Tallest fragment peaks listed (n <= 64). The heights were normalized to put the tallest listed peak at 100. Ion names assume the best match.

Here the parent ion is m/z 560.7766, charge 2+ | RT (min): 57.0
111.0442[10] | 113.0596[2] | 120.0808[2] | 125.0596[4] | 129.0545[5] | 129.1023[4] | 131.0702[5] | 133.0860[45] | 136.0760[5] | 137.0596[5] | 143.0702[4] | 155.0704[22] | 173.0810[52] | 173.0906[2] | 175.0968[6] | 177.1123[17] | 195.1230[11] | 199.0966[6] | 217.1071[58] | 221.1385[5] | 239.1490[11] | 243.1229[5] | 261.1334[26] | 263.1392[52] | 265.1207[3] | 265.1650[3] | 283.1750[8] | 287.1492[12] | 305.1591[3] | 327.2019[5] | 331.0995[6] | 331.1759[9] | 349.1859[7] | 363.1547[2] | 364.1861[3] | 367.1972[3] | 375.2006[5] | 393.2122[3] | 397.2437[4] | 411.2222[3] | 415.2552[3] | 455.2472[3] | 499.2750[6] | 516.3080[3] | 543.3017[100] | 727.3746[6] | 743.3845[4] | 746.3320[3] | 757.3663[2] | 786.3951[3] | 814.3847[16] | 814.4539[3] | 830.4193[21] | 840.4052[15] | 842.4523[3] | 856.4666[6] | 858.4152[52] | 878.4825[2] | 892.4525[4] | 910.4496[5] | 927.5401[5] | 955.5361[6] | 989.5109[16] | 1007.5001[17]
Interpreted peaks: b8+ (858.4152), y2+ (263.1392), a8+ (830.4193), y9+ (989.5109), b8-H2O+ (840.4052), y8+ (892.4525), y3+ (364.1861), imm F (120.0808), b7+ (757.3663)
Proposed sequence: MPSRPSTTPF
Certainty: highly likely
Alternative assignments: -
Precursor mass error: +0.3 ppm
Bonds covered: 4 of 9
From protein: Microtubule-associated protein 4 (MAP4, P27816)
Order not shown by the fragments: S3-T7, P9-F10

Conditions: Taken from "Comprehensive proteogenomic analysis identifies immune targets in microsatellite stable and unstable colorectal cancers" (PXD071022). The material is from Homo sapiens. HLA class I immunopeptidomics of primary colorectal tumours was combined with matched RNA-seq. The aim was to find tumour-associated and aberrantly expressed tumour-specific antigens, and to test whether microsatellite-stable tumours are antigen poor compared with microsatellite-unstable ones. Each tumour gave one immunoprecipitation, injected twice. The sample: material: primary tumor tissue (rectum); clinical group: rectum adenocarcinoma; extract: HLA class I peptides (W6/32 immunoprecipitation). No protease was added before measurement. Mass spectrometer: Orbitrap Ascend.